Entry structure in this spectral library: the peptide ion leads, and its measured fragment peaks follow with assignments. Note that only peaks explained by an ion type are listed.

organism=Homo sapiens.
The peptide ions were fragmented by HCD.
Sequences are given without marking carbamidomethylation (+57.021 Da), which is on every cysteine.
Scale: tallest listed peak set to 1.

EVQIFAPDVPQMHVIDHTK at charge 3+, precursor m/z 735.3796
110.072 / 0.23 imm H
120.081 / 0.49 imm F
129.103 / 0.22 y1-H2O
147.113 / 0.05 y1
169.134 / 0.07 internal VP-CO
185.093 / 0.08 internal PD-CO
197.129 / 0.17 internal VP
201.124 / 0.21 a2
211.108 / 0.33 b2-H2O
213.088 / 0.70 internal PD
226.119 / 0.16 internal PQ
228.135 / 0.17 internal VQ
229.120 / 0.05 b2
233.167 / 0.05 internal IF-CO
239.115 / 0.05 internal HT
248.161 / 0.06 y2
261.159 / 0.06 internal IF
284.125 / 0.16 internal APD
312.157 / 0.28 internal PDV
339.167 / 1.00 b3-H2O
357.179 / 0.38 b3
367.211 / 0.15 y3-H2O
383.192 / 0.05 internal APDV
385.221 / 0.25 y3
452.251 / 0.17 b4-H2O
494.216 / 0.05 internal PQMH
500.245 / 0.09 y4
593.287 / 0.07 internal PQMHV
594.303 / 0.15 y10-H2O++
603.309 / 0.37 y10++
613.330 / 0.07 y5
643.843 / 0.09 y11-H2O++
652.843 / 0.34 y11++
749.875 / 0.08 y13-H2O++
758.880 / 0.06 y13++
794.405 / 0.05 y14++
849.461 / 0.09 y7
1187.596 / 0.08 y10-H2O
1188.593 / 0.08 y10-NH3
1205.613 / 0.44 y10
Estimated confidence: very strong

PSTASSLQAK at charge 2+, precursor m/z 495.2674
101.071 / 0.12 imm Q
129.103 / 0.25 y1-H2O
130.087 / 0.06 y1-NH3
147.113 / 0.26 y1
155.082 / 0.07 internal TA-H2O
157.097 / 0.62 a2
167.082 / 0.17 b2-H2O
173.092 / 0.07 internal TA
185.092 / 0.67 b2
201.123 / 0.10 y2-NH3
218.150 / 0.21 y2
268.129 / 0.26 b3-H2O
286.140 / 0.15 b3
328.198 / 0.06 y3-H2O
329.182 / 0.10 y3-NH3
339.167 / 0.07 b4-H2O
346.209 / 0.11 y3
357.177 / 0.08 b4
394.220 / 0.30 y8-H2O++
459.291 / 0.08 y4
486.263 / 0.10 parent-H2O++
546.326 / 0.13 y5
633.358 / 0.41 y6
704.394 / 0.39 y7
805.443 / 0.88 y8
874.462 / 0.08 y9-H2O
892.474 / 1.00 y9
Estimated confidence: very strong